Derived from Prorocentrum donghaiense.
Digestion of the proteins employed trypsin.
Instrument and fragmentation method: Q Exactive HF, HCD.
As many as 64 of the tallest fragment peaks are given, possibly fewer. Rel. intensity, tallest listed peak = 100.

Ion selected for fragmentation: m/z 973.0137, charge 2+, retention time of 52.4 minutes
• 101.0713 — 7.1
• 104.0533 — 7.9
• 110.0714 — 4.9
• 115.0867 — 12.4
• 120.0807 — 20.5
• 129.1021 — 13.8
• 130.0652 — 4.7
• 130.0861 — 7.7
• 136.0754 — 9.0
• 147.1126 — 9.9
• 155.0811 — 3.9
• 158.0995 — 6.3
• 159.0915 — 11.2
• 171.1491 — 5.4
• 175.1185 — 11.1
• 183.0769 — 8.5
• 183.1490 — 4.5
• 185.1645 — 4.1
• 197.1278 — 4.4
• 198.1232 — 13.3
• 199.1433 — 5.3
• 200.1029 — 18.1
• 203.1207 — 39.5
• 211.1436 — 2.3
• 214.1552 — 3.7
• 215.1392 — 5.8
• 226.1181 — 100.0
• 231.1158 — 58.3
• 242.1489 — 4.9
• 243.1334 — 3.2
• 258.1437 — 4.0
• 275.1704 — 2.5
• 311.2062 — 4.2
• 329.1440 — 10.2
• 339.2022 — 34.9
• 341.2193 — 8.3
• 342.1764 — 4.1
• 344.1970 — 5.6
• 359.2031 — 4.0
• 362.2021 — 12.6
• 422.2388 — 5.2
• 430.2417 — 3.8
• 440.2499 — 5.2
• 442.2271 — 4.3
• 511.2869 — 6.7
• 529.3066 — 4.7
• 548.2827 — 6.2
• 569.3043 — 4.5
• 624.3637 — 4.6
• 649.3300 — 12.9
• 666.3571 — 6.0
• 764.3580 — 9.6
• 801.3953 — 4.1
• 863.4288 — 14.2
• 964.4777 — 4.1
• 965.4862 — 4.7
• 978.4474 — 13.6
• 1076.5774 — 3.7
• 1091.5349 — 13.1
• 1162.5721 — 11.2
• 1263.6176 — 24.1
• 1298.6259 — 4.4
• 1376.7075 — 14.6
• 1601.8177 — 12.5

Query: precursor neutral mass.
1944.013 Da, the result of (m/z minus 1.00728) times 2.

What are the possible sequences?
MVIPQITALDVDTWSQK
Assignment confidence: 0.90

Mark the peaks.
101.0713 → Imm-Q
104.0533 → Imm-M
129.1021 → y(1)-H2O
130.0861 → y(1)-NH3
147.1126 → y(1)
159.0915 → Imm-W
183.1490 → int. IP-CO
197.1278 → int. IT-H2O
198.1232 → int. PQ-CO
203.1207 → a(2)
211.1436 → int. IP
214.1552 → int. QI-CO
215.1392 → int. IT
226.1181 → int. PQ
231.1158 → b(2)
242.1489 → int. QI
258.1437 → y(2)-NH3
275.1704 → y(2)
339.2022 → int. IPQ
344.1970 → b(3)
362.2021 → y(3)
440.2499 → int. PQIT
511.2869 → int. PQITA
548.2827 → y(4)
569.3043 → b(5)
649.3300 → y(5)
764.3580 → y(6)
863.4288 → y(7)
978.4474 → y(8)
1091.5349 → y(9)
1162.5721 → y(10)
1263.6176 → y(11)
1376.7075 → y(12)
1601.8177 → y(14)

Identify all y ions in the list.
y1, y2, y3, y4, y5, y6, y7, y8, y9, y10, y11, y12 and y14.

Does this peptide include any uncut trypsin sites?
Missed sites: 0.

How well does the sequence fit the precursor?
The theoretical value, m/z 973.0086, yields a relative error of +5.2 ppm.

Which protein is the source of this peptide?
Uncharacterized protein (PCOR1329_LOCUS1969, A0ABN9PHF6, Prorocentrum cordatum), residues 782 to 798.